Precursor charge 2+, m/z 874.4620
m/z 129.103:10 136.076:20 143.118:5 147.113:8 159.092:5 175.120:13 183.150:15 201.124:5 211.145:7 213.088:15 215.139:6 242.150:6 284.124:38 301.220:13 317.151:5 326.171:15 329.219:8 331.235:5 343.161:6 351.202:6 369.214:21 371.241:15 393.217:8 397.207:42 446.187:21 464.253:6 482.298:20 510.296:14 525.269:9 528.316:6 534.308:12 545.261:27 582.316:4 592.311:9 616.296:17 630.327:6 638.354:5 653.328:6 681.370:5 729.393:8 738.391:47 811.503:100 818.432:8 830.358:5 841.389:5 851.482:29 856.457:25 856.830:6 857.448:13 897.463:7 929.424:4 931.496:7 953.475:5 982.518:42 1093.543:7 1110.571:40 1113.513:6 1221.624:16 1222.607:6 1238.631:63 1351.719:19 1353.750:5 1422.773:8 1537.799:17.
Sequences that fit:
* LPDAIQQMIGFYPVR, probability 99%
Modified residues: none
Calculated mass: 1746.9127 Da
Precursor error: -1.9 ppm
Bonds covered: 12 of 14
Protein match: Outer membrane protein beta-barrel domain-containing protein (PBR_2786, D8DZ73)
Neutral mass: 1746.909 Da
Stretches of unproven order: L1-P2, P13-V14
Peaks accounted for: 136.076 -> imm(Y); 175.120 -> y1+; 183.150 -> a2+; 211.145 -> b2+; 213.088 -> int(PD); 242.150 -> int(IQ); 284.124 -> int(PDA); 326.171 -> b3+; 369.214 -> a4+; 371.241 -> y3+; 397.207 -> b4+; 482.298 -> a5+; 510.296 -> b5+; 525.269 -> int(PDAIQ); 534.308 -> y4+; 638.354 -> b6+; 653.328 -> int(PDAIQQ); 681.370 -> y5+; 738.391 -> y6+; 851.482 -> y7+; 897.463 -> b8+; 982.518 -> y8+; 1093.543 -> y9-NH3+; 1110.571 -> y9+; 1221.624 -> y10-NH3+; 1238.631 -> y10+; 1351.719 -> y11+; 1422.773 -> y12+; 1537.799 -> y13+

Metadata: The material is from Segatella baroniae B14. Experimental condition: strain: B14; material: cells; medium: M2-B. The protease used was trypsin. Acquired on Q Exactive HF with HCD.